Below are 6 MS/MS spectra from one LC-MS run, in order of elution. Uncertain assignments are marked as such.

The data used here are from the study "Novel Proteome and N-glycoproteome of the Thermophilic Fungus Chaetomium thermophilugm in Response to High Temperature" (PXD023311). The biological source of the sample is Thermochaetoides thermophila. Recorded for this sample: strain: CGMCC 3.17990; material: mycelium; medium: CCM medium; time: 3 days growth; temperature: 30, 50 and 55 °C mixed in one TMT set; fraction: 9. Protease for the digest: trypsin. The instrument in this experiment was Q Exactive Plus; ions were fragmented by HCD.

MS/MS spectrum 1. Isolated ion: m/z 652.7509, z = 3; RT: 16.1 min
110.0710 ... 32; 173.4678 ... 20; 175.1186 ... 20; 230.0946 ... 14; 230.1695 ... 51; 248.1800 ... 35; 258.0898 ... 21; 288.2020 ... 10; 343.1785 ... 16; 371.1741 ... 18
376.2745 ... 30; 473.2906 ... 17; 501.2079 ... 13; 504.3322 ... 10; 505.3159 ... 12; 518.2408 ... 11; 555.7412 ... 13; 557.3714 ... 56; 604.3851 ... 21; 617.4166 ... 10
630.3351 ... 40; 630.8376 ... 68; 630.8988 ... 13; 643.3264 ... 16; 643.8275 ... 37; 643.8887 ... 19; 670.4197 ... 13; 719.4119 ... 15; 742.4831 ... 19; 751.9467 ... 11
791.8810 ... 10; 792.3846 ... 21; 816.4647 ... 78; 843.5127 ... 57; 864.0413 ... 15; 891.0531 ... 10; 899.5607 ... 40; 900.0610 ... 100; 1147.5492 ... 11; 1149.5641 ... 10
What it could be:
  (+229.16)-KDVALK(+229.16)PELAGK(+229.16) (low, 55%)
  K(+229.16)DVALK(+229.16)PELAGK(+229.16) (very low, 20%)
Too few site-determining ions to place the modification firmly.
Peak assignments, taking the likeliest candidate: 230.1695 = intact tag | 376.2745 = y1 | 473.2906 = b2 | 504.3322 = y3 | 557.3714 = b6++ | 617.4166 = y4 | 670.4197 = b8++ | 742.4831 = y10++ | 843.5127 = y6

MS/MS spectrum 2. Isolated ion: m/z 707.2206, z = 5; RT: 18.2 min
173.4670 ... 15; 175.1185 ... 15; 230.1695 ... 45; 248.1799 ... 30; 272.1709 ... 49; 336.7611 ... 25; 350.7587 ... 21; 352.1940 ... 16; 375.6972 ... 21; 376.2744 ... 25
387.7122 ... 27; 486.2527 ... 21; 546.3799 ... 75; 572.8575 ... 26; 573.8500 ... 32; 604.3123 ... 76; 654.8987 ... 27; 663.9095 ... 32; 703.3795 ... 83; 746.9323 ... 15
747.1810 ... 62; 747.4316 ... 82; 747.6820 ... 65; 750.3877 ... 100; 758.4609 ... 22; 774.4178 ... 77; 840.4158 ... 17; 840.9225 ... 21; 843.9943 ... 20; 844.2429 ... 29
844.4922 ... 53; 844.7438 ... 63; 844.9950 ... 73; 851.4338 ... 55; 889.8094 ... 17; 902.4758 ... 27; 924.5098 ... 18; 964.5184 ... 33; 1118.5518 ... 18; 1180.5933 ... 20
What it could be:
  (+229.16)-K(+229.16)IPYADAETGETIK(+229.16)PNK(+229.16)PN(+0.98)GIK(+229.16) at M+1 (low, 45%)
Peak assignments: 230.1695 = intact tag | 350.7587 = b2++ | 376.2744 = y1 | 546.3799 = y3 | 573.8500 = b6++ | 663.9095 = y8++ | 758.4609 = y5 | 924.5098 = b13++

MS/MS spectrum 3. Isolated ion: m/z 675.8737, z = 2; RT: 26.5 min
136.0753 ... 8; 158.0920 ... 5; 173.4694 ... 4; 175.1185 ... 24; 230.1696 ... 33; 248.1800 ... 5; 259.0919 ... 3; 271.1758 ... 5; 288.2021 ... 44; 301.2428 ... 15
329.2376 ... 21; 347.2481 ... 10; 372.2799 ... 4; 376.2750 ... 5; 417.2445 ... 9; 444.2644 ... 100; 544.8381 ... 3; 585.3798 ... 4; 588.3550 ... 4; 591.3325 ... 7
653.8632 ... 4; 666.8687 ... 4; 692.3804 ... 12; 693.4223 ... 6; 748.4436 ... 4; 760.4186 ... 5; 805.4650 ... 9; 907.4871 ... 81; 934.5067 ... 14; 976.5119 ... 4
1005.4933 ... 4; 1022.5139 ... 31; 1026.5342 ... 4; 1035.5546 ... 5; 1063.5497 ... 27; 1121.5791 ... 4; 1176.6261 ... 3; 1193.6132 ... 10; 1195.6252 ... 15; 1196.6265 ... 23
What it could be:
  (+229.16)-VN(+0.98)FTIEEIR (high, 99%)
Molecular formula: C58[13C]4H100N13[15N]O19
Calculated mass: 1349.7394 Da
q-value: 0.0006
Taxon: Chaetomium thermophilum
Peak assignments: 158.0920 = y1-NH3 | 175.1185 = y1 | 230.1696 = intact tag | 259.0919 = internal EE | 271.1758 = y2-NH3 | 288.2021 = y2 | 301.2428 = a1 | 329.2376 = b1 | 417.2445 = y3 | 444.2644 = b2 | 591.3325 = b3 | 666.8687 = prec-H2O++ | 692.3804 = b4 | 760.4186 = y6 | 805.4650 = b5 | 907.4871 = y7 | 934.5067 = b6 | 1005.4933 = y8-NH3 | 1022.5139 = y8 | 1035.5546 = a7 | 1063.5497 = b7 | 1176.6261 = b8

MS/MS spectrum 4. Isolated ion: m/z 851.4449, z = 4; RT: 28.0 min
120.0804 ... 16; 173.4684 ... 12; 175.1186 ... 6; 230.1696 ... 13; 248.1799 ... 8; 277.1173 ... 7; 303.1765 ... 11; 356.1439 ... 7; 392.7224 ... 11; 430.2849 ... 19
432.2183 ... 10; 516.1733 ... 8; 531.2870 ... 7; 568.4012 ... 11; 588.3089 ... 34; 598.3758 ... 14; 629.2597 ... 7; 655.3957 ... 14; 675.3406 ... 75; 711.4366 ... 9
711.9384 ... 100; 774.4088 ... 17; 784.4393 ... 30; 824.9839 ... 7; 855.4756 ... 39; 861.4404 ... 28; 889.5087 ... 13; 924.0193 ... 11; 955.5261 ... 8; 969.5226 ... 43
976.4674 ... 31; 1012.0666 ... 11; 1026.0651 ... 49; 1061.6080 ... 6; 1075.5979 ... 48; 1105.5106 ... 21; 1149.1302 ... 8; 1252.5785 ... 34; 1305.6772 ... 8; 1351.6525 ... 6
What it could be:
  (+229.16)-SLPAGEAPIK(+229.16)PEEC(+57.02)LVFEDSVSGVEAGR at M+1 (high, 99%)
Molecular formula: C143[13C]8H243N35[15N]2O49S
Calculated mass: 3400.7590 Da
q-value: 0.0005
Taxon: Chaetomium thermophilum
Peak assignments: 120.0804 = imm F | 175.1186 = y1 | 230.1696 = intact tag | 277.1173 = internal FE | 303.1765 = y3 | 356.1439 = internal PEE | 430.2849 = b2 | 432.2183 = y4 | 516.1733 = internal PEEC(+57.02) | 531.2870 = y5 | 568.4012 = internal PIK(+229.16) | 588.3089 = y6 | 598.3758 = b4 | 629.2597 = internal PEEC(+57.02)L | 655.3957 = b5 | 675.3406 = y7 | 711.9384 = b10++ | 774.4088 = y8 | 784.4393 = b6 | 824.9839 = b12++ | 855.4756 = b7 | 861.4404 = y9 | 889.5087 = b13++ | 969.5226 = b14++ | 976.4674 = y10 | 1026.0651 = b15++ | 1075.5979 = b16++ | 1105.5106 = y11 | 1149.1302 = b17++ | 1252.5785 = y12 | 1305.6772 = b20-H2O++ | 1351.6525 = y13

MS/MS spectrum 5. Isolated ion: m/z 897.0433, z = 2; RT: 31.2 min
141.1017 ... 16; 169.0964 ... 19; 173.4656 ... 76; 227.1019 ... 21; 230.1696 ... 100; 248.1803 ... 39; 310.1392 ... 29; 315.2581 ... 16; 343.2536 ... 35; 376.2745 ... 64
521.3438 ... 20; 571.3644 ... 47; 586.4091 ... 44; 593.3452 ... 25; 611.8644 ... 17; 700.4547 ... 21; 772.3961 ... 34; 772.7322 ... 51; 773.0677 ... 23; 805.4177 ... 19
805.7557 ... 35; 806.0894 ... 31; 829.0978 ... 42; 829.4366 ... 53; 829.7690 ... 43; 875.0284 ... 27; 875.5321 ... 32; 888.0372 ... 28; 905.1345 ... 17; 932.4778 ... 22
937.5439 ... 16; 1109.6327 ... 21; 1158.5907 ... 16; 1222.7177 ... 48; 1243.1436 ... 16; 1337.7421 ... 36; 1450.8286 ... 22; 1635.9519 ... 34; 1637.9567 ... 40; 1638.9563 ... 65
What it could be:
  (+229.16)-LIDLTAPTEIVK(+229.16) with a sodium ion in place of a proton (+21.982 Da) (unlocalised) (fairly high, 90%)
Taxon: Chaetomium thermophilum
Peak assignments: 230.1696 = intact tag | 315.2581 = a1 | 343.2536 = b1 | 376.2745 = y1 | 571.3644 = b3 | 611.8644 = y9++ | 888.0372 = prec-H2O++ | 937.5439 = y6 | 1109.6327 = y8 | 1222.7177 = y9 | 1337.7421 = y10 | 1450.8286 = y11

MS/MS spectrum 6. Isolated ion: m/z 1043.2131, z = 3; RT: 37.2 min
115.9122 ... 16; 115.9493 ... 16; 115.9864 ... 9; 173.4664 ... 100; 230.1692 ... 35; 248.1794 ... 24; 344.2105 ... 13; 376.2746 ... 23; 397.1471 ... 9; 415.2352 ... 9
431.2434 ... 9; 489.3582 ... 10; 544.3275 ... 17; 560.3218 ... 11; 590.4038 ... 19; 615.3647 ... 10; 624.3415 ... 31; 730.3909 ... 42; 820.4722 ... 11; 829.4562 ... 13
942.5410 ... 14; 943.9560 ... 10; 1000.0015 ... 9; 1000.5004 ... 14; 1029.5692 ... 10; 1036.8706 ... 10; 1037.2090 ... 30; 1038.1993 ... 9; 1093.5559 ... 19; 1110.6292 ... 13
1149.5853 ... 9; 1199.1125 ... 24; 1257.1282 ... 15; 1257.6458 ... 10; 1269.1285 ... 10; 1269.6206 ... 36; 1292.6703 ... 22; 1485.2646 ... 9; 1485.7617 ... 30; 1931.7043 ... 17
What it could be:
  (+229.16)-NSLADVLSVIGMTFSDEERQDTLK(+229.16) at M+1 (fairly high, 90%)
  (+229.16)-NSLADVLSVIGMTFSDEERQ(+0.98)DTLK(+229.16) (very low, 10%)
Either deamidation, or the instrument picked a heavier isotope.
Molecular formula: C129[13C]8H226N32[15N]2O46S
Calculated mass: 3125.6320 Da
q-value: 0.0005
Taxon: Chaetomium thermophilum
Peak assignments, taking the likeliest candidate: 230.1692 = intact tag | 344.2105 = b1 | 376.2746 = y1 | 431.2434 = b2 | 489.3582 = y2 | 544.3275 = b3 | 590.4038 = y3 | 615.3647 = b4 | 624.3415 = y8++ | 730.3909 = b5 | 829.4562 = b6 | 942.5410 = b7 | 1000.0015 = y15++ | 1000.5004 = y15++ isotope | 1029.5692 = b8 | 1036.8706 = prec-H2O+++ | 1037.2090 = prec-NH3+++ | 1110.6292 = b9-H2O | 1149.5853 = y18++ | 1269.1285 = b21++ | 1269.6206 = b21++ isotope